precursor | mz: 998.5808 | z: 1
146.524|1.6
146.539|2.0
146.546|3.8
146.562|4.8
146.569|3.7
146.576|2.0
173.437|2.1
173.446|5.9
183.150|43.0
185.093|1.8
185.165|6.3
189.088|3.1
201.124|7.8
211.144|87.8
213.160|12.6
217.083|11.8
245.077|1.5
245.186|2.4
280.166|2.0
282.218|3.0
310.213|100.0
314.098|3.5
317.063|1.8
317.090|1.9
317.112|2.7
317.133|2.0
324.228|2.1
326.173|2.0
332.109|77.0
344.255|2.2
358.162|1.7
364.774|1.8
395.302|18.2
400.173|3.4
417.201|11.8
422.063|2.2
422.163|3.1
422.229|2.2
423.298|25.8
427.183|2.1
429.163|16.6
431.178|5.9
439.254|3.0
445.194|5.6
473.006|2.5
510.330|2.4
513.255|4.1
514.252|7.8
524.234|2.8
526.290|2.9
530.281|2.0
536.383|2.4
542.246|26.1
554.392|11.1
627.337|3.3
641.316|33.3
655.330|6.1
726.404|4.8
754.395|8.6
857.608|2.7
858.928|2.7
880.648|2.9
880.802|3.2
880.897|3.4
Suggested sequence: SEDIPIVII
Reliability: 0.99
Mass error: +4.0 ppm | Intensity explained: 50% | Backbone bonds with an ion: 6 of 8 | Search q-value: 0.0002 | Source protein: DNA-directed RNA polymerase III subunit RPC2 (POLR3B, Q9NW08) | Protein's organism: Homo sapiens | Measured neutral mass: 997.574 Da | Residues whose order the peaks leave open: S1-E2
Interpreted peaks:
189.088	a(2)
217.083	b(2)
245.186	y(2)
310.213	int(PIV)
324.228	int(IPI)
326.173	int(DIP)
332.109	b(3)
344.255	y(3)
358.162	int(EDI)
417.201	a(4)
423.298	int(IPIV)
427.183	b(4)-H2O
439.254	int(DIPI)
445.194	b(4)
514.252	a(5)
524.234	b(5)-H2O
542.246	b(5)
554.392	y(5)
627.337	a(6)
655.330	b(6)
726.404	a(7)
754.395	b(7)

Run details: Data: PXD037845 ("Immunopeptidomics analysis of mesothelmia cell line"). Material from Homo sapiens was analysed. Sample preparation did not include digestion with a protease. For these measurements the instrument was Orbitrap Fusion.